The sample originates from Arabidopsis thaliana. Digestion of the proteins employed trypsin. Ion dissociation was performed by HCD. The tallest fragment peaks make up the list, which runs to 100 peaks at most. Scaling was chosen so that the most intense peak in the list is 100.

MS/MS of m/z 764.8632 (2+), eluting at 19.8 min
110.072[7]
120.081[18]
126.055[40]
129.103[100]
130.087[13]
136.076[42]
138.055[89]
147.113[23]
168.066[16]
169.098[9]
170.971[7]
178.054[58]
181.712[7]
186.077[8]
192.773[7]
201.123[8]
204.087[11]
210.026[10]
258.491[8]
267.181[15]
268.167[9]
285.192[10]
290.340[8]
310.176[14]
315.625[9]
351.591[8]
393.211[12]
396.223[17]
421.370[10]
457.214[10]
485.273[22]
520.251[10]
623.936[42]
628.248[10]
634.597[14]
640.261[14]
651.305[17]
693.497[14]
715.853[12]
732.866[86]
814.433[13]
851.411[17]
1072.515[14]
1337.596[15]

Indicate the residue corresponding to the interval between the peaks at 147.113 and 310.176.
Gap: 163.063 | Match: tyrosine (Y) | Residue mass: 163.063

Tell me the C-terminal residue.
Lysine, written K.

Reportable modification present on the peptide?
Yes, the peptide is modified: oxidation on M11.

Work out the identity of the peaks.
147.113 -> y1, 310.176 -> y2, 457.214 -> y3, 285.192 -> b3, 485.273 -> b5, 814.433 -> b8, 1072.515 -> b10, 129.103 -> y1-18, 130.087 -> y1-17, 393.211 -> y3-64, 851.411 -> y7-64, 169.098 -> b2-17, 267.181 -> b3-18, 268.167 -> b3-17, 396.223 -> b4-18, 732.866 -> prec-64^2, 136.076 -> Imm-Y

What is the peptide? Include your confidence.
KGVEAESIEEM(ox)YK
Estimated probability: 99%